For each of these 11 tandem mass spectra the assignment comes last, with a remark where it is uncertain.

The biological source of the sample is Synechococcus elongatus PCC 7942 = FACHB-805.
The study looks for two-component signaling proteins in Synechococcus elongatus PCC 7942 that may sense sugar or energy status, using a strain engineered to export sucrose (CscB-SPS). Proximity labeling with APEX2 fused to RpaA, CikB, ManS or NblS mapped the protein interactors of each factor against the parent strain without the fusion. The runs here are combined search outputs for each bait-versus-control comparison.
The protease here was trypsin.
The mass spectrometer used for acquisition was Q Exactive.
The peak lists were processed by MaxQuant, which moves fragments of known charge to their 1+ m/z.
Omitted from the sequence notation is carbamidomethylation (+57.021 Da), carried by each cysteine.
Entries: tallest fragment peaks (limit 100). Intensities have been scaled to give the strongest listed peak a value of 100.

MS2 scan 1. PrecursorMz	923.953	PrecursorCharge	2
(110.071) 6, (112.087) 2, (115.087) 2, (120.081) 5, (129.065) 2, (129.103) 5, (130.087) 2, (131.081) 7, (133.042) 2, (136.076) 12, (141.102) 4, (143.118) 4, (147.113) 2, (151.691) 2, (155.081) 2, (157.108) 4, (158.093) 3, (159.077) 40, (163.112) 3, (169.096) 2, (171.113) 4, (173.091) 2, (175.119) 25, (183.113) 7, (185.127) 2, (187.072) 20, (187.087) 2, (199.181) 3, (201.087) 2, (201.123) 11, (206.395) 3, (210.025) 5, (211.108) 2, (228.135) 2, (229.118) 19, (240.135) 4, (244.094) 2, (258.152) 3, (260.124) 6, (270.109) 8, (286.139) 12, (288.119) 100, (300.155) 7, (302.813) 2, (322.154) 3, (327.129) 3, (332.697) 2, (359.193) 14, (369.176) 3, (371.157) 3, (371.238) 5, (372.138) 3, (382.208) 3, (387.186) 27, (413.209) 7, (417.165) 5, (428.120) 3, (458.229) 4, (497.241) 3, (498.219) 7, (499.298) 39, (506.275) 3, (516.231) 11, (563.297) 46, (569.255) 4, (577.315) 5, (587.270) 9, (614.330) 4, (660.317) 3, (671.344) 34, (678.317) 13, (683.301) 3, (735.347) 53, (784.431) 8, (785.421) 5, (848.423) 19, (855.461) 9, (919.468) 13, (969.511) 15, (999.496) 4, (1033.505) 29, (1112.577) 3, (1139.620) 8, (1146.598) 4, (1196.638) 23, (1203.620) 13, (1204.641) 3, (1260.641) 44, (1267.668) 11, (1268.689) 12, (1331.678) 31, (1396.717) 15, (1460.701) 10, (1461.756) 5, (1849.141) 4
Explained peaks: 175.119 is y1, 322.154 is y2, 506.275 is y4, 563.297 is y5, 678.317 is y6, 735.347 is y7, 848.423 is y8, 919.468 is y9, 1033.505 is y10, 1146.598 is y11, 1203.620 is y12, 1260.641 is y13, 1331.678 is y14, 1460.701 is y15, 159.077 is b2, 288.119 is b3, 387.186 is b4, 516.231 is b5, 587.270 is b6, 1112.577 is b12, 157.108 is y1-H2O, 158.093 is y1-NH3, 371.238 is y3-CH4SO, 499.298 is y5-CH4SO, 614.330 is y6-CH4SO, 671.344 is y7-CH4SO, 784.431 is y8-CH4SO, 969.511 is y10-CH4SO, 1139.620 is y12-CH4SO, 1196.638 is y13-CH4SO, 1267.668 is y14-CH4SO, 1396.717 is y15-CH4SO, 270.109 is b3-H2O, 369.176 is b4-H2O, 498.219 is b5-H2O, 569.255 is b6-H2O, 683.301 is b8-H2O, 131.081 is a2, 260.124 is a3, 359.193 is a4, 129.065 is internal AG, 143.118 is internal GL-CO, 171.113 is internal GL, 173.091 is internal EA-CO, 185.127 is internal AL, 187.072 is internal GE, 201.087 is internal EA, 201.123 is internal EV-CO, 211.108 is internal EV-H2O, 228.135 is internal LN, 229.118 is internal EV, 244.094 is internal N(deam)GA, 286.139 is internal GEV, 300.155 is internal VEA, 112.087 is imm R-NH3
Putative peptide: TGEVEAGGLNALGN(deam)GALM(ox)R
Match confidence: 99%
Theoretical neutral mass: 1845.8891 Da
Matched intensity: 83%

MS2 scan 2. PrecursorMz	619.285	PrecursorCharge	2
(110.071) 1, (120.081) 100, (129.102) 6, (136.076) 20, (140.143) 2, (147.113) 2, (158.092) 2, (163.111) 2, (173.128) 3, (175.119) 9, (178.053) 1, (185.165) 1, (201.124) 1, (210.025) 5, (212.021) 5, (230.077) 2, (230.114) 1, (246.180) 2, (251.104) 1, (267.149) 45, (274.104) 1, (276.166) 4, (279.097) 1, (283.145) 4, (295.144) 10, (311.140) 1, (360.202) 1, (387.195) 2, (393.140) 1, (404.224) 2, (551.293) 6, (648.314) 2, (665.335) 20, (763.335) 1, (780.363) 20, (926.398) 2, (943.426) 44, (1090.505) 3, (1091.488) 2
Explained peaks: 175.119 is y1, 276.166 is y2, 404.224 is y3, 551.293 is y4, 665.335 is y5, 780.363 is y6, 943.426 is y7, 295.144 is b2, 158.092 is y1-NH3, 387.195 is y3-NH3, 648.314 is y5-NH3, 763.335 is y6-NH3, 926.398 is y7-NH3, 267.149 is a2, 230.077 is internal N(deam)N, 230.114 is internal QT, 251.104 is internal YN(deam)-CO, 279.097 is internal YN(deam), 283.145 is internal FY-CO, 311.140 is internal FY, 393.140 is internal YN(deam)N, 120.081 is imm F, 136.076 is imm Y
Putative peptide: FFYN(deam)NFQTR
Match confidence: 99%
Theoretical neutral mass: 1236.5564 Da
Matched intensity: 89%

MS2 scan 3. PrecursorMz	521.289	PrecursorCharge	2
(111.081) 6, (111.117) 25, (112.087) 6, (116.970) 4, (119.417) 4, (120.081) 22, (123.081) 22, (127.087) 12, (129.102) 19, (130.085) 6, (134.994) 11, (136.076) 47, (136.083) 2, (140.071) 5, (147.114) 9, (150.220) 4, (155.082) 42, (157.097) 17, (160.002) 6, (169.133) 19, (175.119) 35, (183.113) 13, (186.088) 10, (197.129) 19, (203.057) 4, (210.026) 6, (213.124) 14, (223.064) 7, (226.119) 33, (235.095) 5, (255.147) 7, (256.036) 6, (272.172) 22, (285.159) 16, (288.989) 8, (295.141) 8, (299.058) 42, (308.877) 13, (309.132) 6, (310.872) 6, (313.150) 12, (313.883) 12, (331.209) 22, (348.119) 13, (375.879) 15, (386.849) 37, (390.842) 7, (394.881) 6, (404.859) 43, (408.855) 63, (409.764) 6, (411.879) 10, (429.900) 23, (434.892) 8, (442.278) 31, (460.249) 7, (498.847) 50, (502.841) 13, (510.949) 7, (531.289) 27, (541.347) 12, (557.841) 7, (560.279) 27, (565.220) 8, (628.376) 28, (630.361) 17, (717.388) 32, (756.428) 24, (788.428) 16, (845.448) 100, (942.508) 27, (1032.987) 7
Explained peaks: 175.119 is y1, 331.209 is y3, 460.249 is y4, 531.289 is y5, 630.361 is y6, 717.388 is y7, 788.428 is y8, 845.448 is y9, 942.508 is y10, 197.129 is b2, 169.133 is a2, 226.119 is internal PGA, 313.150 is internal PGAS, 112.087 is imm R-NH3
Putative peptide: VPGASVAEGVR
Match confidence: 99%
Theoretical neutral mass: 1040.5615 Da
Matched intensity: 29%

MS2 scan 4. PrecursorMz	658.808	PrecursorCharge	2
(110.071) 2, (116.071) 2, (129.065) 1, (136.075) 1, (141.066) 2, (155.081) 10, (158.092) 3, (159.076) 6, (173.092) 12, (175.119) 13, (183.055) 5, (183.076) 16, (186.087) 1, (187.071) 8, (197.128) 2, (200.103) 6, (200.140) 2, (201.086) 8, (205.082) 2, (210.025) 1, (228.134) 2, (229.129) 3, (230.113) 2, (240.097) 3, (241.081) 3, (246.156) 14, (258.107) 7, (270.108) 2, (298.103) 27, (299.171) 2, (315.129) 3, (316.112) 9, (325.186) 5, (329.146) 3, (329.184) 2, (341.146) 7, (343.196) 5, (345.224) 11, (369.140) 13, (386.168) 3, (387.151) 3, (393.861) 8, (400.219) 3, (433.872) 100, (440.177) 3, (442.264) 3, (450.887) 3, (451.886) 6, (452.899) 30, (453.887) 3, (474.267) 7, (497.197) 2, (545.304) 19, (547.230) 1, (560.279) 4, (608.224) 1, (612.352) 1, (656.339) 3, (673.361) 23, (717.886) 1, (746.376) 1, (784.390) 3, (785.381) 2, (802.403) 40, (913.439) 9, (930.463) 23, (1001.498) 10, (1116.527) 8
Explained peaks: 175.119 is y1, 246.156 is y2, 345.224 is y3, 474.267 is y4, 545.304 is y5, 673.361 is y6, 802.403 is y7, 930.463 is y8, 1001.498 is y9, 1116.527 is y10, 201.086 is b2, 316.112 is b3, 387.151 is b4, 158.092 is y1-NH3, 229.129 is y2-NH3, 656.339 is y6-NH3, 784.390 is y7-H2O, 785.381 is y7-NH3, 913.439 is y8-NH3, 183.076 is b2-H2O, 298.103 is b3-H2O, 369.140 is b4-H2O, 497.197 is b5-H2O, 173.092 is a2, 159.076 is internal AD-CO, 187.071 is internal AD, 200.103 is internal AQ, 230.113 is internal QQ(deam)-CO, 258.107 is internal QQ(deam), 315.129 is internal DAQ, 329.146 is internal AQQ(deam), 386.168 is internal QQ(deam)Q
Putative peptide: EADAQQ(deam)QAEVAR
Match confidence: 98%
Theoretical neutral mass: 1315.6004 Da
Matched intensity: 58%

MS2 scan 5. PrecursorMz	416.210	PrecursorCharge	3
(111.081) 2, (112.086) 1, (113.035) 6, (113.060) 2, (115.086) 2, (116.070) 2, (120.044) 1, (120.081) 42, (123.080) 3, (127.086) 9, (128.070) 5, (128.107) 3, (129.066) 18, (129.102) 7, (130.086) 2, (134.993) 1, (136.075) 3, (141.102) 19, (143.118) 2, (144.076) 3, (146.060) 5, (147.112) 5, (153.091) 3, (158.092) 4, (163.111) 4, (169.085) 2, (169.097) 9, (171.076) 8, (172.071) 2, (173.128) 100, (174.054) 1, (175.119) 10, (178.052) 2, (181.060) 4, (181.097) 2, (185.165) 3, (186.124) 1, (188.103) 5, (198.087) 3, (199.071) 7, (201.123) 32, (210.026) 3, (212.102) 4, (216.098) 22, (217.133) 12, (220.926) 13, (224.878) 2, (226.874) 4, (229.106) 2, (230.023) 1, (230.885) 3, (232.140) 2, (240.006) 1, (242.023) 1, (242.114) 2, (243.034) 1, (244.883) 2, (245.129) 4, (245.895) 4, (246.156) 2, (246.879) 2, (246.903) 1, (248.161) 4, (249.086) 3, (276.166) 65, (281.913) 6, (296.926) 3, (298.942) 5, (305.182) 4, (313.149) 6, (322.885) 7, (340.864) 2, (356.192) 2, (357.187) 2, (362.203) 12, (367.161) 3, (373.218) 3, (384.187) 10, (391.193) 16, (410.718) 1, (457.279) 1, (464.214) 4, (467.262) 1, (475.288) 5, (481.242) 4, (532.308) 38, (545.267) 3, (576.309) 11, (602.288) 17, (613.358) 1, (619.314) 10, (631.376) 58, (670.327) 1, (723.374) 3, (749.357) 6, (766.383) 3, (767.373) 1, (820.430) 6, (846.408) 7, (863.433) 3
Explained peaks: 175.119 is y1, 276.166 is y2, 391.193 is y3, 619.314 is y5, 766.383 is y6, 863.433 is y7, 216.098 is b2, 313.149 is b3, 384.187 is b4, 481.242 is b5, 158.092 is y1-NH3, 545.267 is y4-NH3, 602.288 is y5-NH3, 749.357 is y6-NH3, 846.408 is y7-NH3, 198.087 is b2-H2O, 199.071 is b2-NH3, 367.161 is b4-NH3, 464.214 is b5-NH3, 188.103 is a2, 356.192 is a4, 112.086 is imm R-NH3, 120.081 is imm F
Putative peptide: TNPAPFGK(carb)DTR
Match confidence: 90%
Theoretical neutral mass: 1245.6102 Da
Matched intensity: 33%

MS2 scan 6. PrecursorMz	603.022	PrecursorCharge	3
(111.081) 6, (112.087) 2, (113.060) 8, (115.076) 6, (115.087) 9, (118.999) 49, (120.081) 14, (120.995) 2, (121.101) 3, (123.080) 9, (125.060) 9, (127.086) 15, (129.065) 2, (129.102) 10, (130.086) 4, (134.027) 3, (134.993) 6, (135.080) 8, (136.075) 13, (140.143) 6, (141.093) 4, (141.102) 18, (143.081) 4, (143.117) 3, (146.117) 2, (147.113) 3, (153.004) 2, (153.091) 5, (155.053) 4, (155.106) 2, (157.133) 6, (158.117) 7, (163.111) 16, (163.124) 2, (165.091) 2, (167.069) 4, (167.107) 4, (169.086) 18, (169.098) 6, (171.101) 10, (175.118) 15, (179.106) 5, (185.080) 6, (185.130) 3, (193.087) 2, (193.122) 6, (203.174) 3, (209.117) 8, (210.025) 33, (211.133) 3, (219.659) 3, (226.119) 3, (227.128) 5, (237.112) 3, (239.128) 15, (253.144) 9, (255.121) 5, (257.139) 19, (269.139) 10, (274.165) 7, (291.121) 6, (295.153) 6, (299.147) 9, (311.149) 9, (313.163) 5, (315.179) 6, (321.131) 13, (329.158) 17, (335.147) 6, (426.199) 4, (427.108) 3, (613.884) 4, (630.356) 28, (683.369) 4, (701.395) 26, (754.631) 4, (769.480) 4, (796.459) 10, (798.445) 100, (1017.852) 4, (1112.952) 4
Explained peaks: 175.118 is y1, 630.356 is y6, 701.395 is y7, 798.445 is y8, 143.081 is b2, 683.369 is b7, 796.459 is b8, 115.087 is a2, 226.119 is internal PAG, 426.199 is internal PAGAE, 112.087 is imm R-NH3
Putative peptide: AAIEQGLLLVPAGAEVVR picked at isotope +1
Match confidence: 90%
Theoretical neutral mass: 1805.0411 Da
Matched intensity: 28%

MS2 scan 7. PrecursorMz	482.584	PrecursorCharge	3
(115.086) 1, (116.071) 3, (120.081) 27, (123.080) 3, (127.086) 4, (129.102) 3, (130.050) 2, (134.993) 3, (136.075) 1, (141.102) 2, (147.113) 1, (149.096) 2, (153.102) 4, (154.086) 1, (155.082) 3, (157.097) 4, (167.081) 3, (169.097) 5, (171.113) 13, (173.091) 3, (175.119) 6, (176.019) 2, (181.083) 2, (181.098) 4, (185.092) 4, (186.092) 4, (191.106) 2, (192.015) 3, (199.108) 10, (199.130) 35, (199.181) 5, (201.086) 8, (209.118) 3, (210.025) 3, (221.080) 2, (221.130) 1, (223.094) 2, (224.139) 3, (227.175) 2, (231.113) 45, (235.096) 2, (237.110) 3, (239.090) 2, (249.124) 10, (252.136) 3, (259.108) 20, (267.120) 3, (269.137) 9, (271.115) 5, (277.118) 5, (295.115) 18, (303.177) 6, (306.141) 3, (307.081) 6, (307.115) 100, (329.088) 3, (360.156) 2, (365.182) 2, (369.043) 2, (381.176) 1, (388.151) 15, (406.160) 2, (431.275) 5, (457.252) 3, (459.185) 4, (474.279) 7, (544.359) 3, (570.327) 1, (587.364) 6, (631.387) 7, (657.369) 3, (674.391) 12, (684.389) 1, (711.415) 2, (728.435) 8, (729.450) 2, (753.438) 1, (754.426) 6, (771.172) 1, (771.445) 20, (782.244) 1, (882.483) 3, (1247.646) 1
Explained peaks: 175.119 is y1, 303.177 is y2, 474.279 is y3, 587.364 is y4, 674.391 is y5, 771.445 is y6, 277.118 is b2, 406.160 is b3, 457.252 is y3-NH3, 570.327 is y4-NH3, 657.369 is y5-NH3, 753.438 is y6-H2O, 754.426 is y6-NH3, 259.108 is b2-H2O, 388.151 is b3-H2O, 459.185 is b4-H2O, 249.124 is a2, 120.081 is imm F
Putative peptide: EFEAPTPSLK(carb)QR
Match confidence: 90%
Theoretical neutral mass: 1444.7310 Da
Matched intensity: 28%

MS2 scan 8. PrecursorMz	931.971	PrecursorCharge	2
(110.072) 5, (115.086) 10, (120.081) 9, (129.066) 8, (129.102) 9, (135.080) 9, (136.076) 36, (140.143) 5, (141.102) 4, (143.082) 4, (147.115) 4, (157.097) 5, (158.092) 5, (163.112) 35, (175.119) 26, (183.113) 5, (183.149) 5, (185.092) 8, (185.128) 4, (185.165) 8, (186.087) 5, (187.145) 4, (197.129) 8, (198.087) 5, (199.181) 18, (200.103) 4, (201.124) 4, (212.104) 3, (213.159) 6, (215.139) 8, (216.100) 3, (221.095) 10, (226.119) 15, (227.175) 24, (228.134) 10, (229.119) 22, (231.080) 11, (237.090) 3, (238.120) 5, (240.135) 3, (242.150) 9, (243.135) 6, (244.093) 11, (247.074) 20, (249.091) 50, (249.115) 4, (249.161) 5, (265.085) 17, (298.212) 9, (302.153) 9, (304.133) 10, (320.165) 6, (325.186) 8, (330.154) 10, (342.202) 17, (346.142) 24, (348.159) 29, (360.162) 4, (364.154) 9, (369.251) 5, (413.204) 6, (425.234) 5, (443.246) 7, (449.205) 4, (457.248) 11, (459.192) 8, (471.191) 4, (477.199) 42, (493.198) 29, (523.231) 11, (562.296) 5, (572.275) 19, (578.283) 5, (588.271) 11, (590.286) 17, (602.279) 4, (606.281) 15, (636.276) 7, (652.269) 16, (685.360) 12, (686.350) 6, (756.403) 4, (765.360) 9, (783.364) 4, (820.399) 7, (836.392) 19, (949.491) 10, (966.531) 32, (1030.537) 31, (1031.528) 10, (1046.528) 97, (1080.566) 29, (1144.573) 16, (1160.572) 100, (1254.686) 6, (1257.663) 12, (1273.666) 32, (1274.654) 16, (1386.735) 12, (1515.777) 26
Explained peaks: 175.119 is y1, 523.231 is y4, 652.269 is y5, 765.360 is y6, 836.392 is y7, 949.491 is y8, 1046.528 is y9, 1160.572 is y10, 1273.666 is y11, 1386.735 is y12, 1515.777 is y13, 249.091 is b2, 348.159 is b3, 477.199 is b4, 590.286 is b5, 158.092 is y1-NH3, 185.092 is b2-CH4SO, 231.080 is b2-H2O, 330.154 is b3-H2O, 413.204 is b4-CH4SO, 459.192 is b4-H2O, 572.275 is b5-H2O, 685.360 is b6-H2O, 1080.566 is b10-H2O, 221.095 is a2, 320.165 is a3, 449.205 is a4, 183.113 is internal TV-H2O, 185.128 is internal IA, 186.087 is internal QG, 199.181 is internal LI-CO, 201.124 is internal TV, 212.104 is internal NP, 215.139 is internal EL-CO, 227.175 is internal LI, 228.134 is internal IN, 229.119 is internal VE, 243.135 is internal EL, 298.212 is internal IAI, 325.186 is internal INP, 342.202 is internal VEL
Putative peptide: M(ox)TVELINPIAIEQGM(diox)R
Match confidence: 85%
Theoretical neutral mass: 1861.9278 Da
Matched intensity: 57%

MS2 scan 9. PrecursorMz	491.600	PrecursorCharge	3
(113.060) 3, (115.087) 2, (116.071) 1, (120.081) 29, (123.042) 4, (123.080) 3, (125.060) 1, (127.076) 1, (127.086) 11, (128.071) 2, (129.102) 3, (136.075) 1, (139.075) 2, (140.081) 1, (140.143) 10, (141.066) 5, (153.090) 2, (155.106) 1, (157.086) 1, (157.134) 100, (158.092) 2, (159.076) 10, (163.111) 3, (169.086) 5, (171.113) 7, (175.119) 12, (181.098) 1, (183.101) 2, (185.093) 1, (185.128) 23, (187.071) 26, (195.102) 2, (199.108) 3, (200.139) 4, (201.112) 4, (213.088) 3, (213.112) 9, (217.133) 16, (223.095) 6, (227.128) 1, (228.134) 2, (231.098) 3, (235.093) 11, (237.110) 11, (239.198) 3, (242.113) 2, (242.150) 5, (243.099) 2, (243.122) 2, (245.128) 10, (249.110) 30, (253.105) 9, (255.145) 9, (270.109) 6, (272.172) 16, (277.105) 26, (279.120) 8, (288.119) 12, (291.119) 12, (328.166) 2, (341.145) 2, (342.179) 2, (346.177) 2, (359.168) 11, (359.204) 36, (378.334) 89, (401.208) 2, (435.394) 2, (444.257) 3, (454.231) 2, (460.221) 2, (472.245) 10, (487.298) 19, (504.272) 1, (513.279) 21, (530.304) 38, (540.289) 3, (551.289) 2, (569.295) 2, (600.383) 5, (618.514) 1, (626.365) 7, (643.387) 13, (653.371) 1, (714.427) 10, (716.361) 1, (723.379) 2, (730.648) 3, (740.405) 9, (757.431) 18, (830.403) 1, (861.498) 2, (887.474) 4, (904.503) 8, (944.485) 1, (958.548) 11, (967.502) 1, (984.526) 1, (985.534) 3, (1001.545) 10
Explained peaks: 175.119 is y1, 272.172 is y2, 359.204 is y3, 530.304 is y4, 643.387 is y5, 757.431 is y6, 904.503 is y7, 1001.545 is y8, 185.128 is b2, 242.150 is b3, 569.295 is b6, 716.361 is b7, 830.403 is b8, 158.092 is y1-NH3, 255.145 is y2-NH3, 342.179 is y3-NH3, 513.279 is y4-NH3, 626.365 is y5-NH3, 740.405 is y6-NH3, 887.474 is y7-NH3, 984.526 is y8-NH3, 454.231 is b5-H2O, 157.134 is a2, 159.076 is internal GE-CO, 171.113 is internal LG, 181.098 is internal TP-H2O, 185.093 is internal SP, 187.071 is internal GE, 199.108 is internal TP, 200.139 is internal NI-CO, 213.088 is internal ET-H2O, 217.133 is internal PF-CO, 228.134 is internal NI, 231.098 is internal ET, 245.128 is internal PF, 270.109 is internal GET-H2O, 288.119 is internal GET, 328.166 is internal TPF-H2O, 346.177 is internal TPF, 359.168 is internal PFN, 460.221 is internal TPFN, 120.081 is imm F
Putative peptide: ALGETPFNIK(carb)SPR
Match confidence: 90%
Theoretical neutral mass: 1471.7783 Da
Matched intensity: 57%

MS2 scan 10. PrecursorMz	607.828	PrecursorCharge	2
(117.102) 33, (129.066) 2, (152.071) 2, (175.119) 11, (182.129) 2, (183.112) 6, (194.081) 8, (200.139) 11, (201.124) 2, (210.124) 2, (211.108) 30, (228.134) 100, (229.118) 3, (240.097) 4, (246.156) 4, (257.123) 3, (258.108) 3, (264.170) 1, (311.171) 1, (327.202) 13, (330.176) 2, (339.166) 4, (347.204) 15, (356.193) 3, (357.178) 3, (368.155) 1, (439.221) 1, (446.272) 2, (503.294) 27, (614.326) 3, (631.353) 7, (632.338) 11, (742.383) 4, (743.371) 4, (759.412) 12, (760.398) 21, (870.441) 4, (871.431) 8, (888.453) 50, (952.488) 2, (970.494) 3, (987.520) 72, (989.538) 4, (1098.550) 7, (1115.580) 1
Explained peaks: 175.119 is y1, 246.156 is y2, 347.204 is y3, 446.272 is y4, 503.294 is y5, 632.338 is y6, 760.398 is y7, 888.453 is y8, 987.520 is y9, 1115.580 is y10, 228.134 is b2, 327.202 is b3, 330.176 is y3-NH3, 614.326 is y6-H2O, 742.383 is y7-H2O, 743.371 is y7-NH3, 870.441 is y8-H2O, 871.431 is y8-NH3, 970.494 is y9-NH3, 1098.550 is y10-NH3, 210.124 is b2-H2O, 211.108 is b2-NH3, 200.139 is a2, 183.112 is internal VT-H2O, 201.124 is internal VT, 257.123 is internal QQ, 258.108 is internal QQ(deam), 356.193 is internal QVQ
Putative peptide: VQVQQQ(deam)GVTAR
Match confidence: 55%
Competing matches: VQVQQ(deam)QGVTAR, 40%; VQVQ(deam)QQGVTAR, 5%
The peaks do not settle the modification site.

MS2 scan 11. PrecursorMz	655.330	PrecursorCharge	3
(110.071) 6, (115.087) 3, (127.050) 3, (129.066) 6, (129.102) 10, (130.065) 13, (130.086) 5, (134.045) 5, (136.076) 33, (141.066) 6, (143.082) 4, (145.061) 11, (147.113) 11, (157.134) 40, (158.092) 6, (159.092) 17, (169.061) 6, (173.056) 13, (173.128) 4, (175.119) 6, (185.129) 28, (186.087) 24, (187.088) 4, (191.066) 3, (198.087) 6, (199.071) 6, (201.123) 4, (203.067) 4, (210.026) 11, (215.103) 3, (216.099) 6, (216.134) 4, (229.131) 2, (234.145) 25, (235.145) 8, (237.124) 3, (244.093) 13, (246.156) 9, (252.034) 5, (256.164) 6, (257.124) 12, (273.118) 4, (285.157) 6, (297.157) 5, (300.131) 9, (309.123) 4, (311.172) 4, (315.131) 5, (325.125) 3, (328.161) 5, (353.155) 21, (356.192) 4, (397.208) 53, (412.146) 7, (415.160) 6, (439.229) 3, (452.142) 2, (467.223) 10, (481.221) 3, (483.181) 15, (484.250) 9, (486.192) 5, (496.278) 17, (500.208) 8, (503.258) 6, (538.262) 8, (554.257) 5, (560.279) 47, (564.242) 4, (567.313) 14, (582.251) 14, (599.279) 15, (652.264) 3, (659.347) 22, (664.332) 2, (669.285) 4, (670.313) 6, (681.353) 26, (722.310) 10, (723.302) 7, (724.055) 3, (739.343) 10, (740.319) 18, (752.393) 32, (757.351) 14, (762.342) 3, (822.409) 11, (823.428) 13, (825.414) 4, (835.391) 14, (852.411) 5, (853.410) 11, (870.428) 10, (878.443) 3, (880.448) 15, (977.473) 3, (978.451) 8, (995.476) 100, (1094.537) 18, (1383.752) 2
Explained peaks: 147.113 is y1, 234.145 is y2, 397.208 is y3, 496.278 is y4, 567.313 is y5, 681.353 is y6, 752.393 is y7, 823.428 is y8, 880.448 is y9, 995.476 is y10, 1094.537 is y11, 185.129 is b2, 256.164 is b3, 484.250 is b5, 670.313 is b7, 757.351 is b8, 870.428 is b9, 129.102 is y1-H2O, 130.086 is y1-NH3, 216.134 is y2-H2O, 664.332 is y6-NH3, 977.473 is y10-H2O, 978.451 is y10-NH3, 467.223 is b5-NH3, 538.262 is b6-NH3, 739.343 is b8-H2O, 740.319 is b8-NH3, 852.411 is b9-H2O, 853.410 is b9-NH3, 157.134 is a2, 115.087 is internal AA-CO, 129.066 is internal GA, 143.082 is internal AA, 145.061 is internal N(deam)G-CO, 158.092 is internal AN-CO, 173.056 is internal N(deam)G, 173.128 is internal SL-CO, 186.087 is internal AN, 201.123 is internal SL, 203.067 is internal DS, 215.103 is internal VN(deam), 244.093 is internal N(deam)GA, 257.124 is internal AAN, 285.157 is internal NAV, 300.131 is internal ANN, 315.131 is internal N(deam)GAA, 328.161 is internal AANA, 356.192 is internal ANAV, 136.076 is imm Y, 187.088 is internal AN 13C
Putative peptide: ALANNADSLVN(deam)GAANAVYSK
Match confidence: 90%
Theoretical neutral mass: 1962.9647 Da
Matched intensity: 64%